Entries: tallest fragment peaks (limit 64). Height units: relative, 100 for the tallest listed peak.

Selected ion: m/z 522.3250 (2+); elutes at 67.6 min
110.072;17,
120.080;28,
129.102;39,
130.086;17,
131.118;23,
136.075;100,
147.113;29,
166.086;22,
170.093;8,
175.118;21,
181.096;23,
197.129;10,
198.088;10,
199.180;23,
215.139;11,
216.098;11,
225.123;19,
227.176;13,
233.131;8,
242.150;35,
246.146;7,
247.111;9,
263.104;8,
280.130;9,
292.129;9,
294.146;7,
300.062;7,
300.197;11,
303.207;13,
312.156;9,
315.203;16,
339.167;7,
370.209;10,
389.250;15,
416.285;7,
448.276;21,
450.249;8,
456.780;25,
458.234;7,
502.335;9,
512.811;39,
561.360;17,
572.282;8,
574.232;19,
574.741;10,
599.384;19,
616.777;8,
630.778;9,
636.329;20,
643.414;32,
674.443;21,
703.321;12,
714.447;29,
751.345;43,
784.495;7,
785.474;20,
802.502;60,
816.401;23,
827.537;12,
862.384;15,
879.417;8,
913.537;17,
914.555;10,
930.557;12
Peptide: IQQLLSTLK [99%]
Formula: C47H86N12O14
Calculated monoisotopic mass: 1042.6386 Da
Error: -3.1 ppm
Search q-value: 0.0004
Observed mass: 1042.635 Da
Fragment matches:
147.11	y1
448.28	y4
561.36	y5
674.44	y6
802.50	y7
930.56	y8
242.15	b2
370.21	b3
129.10	y1-H2O
130.09	y1-NH3
784.50	y7-H2O
785.47	y7-NH3
913.54	y8-NH3
456.78	y8-H2O²⁺
225.12	b2-NH3

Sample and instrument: The sample was taken from Cricetulus griseus. The sample was digested using trypsin. Instrument used: Orbitrap Eclipse. Fragmentation used: HCD.